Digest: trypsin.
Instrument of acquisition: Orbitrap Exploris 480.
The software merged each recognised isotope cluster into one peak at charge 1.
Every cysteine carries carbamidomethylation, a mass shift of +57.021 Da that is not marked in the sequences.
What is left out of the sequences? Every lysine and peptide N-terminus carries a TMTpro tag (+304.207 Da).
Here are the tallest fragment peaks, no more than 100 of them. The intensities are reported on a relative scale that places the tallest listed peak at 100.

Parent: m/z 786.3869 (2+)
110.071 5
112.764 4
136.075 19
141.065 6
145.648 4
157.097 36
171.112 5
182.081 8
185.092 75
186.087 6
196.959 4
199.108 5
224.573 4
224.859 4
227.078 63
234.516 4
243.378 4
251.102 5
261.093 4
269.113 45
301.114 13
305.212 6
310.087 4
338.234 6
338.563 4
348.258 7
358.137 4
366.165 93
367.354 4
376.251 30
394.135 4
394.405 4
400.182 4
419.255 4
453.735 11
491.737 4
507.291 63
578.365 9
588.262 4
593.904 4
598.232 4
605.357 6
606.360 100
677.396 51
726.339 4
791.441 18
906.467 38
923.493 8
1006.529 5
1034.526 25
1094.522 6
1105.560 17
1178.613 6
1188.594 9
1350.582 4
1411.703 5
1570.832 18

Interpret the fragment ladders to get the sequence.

The neutral mass is 1570.759 Da for the 2+ precursor at m/z 786.3869.

In the y series, reading runs from the C-terminus and begins at water plus a proton (19.018):
y1 182.081: +163.063 = Y
y2 269.113: +87.032 = S
y3 366.165: +97.052 = P
Interval from the last y ion to the full peptide (MH+): 1205.60 = unidentified residues

We read the b series from the N-terminus, starting from a proton (1.007):
b1 376.251: +375.244 = A with the terminal +304.21
b2 507.291: +131.040 = M
b3 606.360: +99.069 = V
b4 677.396: +71.036 = A
b5 791.441: +114.045 = N
b6 906.467: +115.026 = D
b7 1034.526: +128.059 = Q
b8 1105.560: +71.034 = A

Given the precursor mass, the b ion at 1105.560 and the y ion at 366.165 break bonds that are 101.05 apart: T

With a calculated mass of 1570.762 Da, AMVANDQATPSY is the matched peptide.

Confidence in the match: 0.99
Peak assignments: {"y1": 182.081, "y2": 269.113, "y3": 366.165, "b1": 376.251, "b2": 507.291, "b3": 606.360, "b4": 677.396, "b5": 791.441, "b6": 906.467, "b7": 1034.526, "b8": 1105.560, "y2-H2O": 251.102, "b9-H2O": 1188.594, "a1": 348.258, "a3": 578.365, "a7": 1006.529, "int(PS-CO)": 157.097, "int(VA)": 171.112, "int(PS)": 185.092, "int(AN)": 186.087, "int(TP)": 199.108, "int(AND)": 301.114, "int(NDQ)": 358.137, "int(VAND)": 400.182, "imm Y": 136.075, "tag ion": 305.212}